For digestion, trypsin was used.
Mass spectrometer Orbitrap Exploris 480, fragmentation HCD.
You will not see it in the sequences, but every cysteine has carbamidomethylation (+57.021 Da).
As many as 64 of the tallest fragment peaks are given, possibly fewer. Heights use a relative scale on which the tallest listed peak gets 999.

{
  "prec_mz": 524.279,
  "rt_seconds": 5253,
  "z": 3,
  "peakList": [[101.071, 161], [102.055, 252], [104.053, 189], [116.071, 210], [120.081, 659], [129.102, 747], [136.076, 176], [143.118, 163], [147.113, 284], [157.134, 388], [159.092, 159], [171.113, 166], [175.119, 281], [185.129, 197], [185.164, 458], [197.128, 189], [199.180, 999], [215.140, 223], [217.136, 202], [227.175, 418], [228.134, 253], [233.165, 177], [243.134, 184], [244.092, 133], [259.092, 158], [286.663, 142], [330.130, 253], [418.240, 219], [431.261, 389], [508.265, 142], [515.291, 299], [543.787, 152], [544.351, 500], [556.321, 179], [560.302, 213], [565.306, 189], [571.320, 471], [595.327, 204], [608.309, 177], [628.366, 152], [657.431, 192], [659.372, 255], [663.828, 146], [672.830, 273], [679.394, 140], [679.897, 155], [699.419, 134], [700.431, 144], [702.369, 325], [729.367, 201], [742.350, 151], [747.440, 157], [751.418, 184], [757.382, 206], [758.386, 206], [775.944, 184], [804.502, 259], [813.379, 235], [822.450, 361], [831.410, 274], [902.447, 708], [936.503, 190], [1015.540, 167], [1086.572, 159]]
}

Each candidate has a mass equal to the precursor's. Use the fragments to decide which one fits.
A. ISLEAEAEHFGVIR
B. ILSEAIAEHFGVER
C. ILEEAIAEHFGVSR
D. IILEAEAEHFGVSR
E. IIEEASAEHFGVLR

C, that is, ILEEAIAEHFGVSR. Matched ions (b and y): 2 for A, 4 for B, 14 for C, 9 for D and 9 for E.

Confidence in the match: 99%
Peak annotations:
199.18: a2
902.45: y8
120.08: imm F
227.18: b2
702.37: y6
175.12: y1
831.41: y7
672.83: y12²⁺
330.13: internal EEA
102.06: imm E
418.24: y4
729.37: y13²⁺
565.31: y5
608.31: y11²⁺
1015.54: y9
1086.57: y10
543.79: y10²⁺
663.83: y12-H2O²⁺
508.27: y9²⁺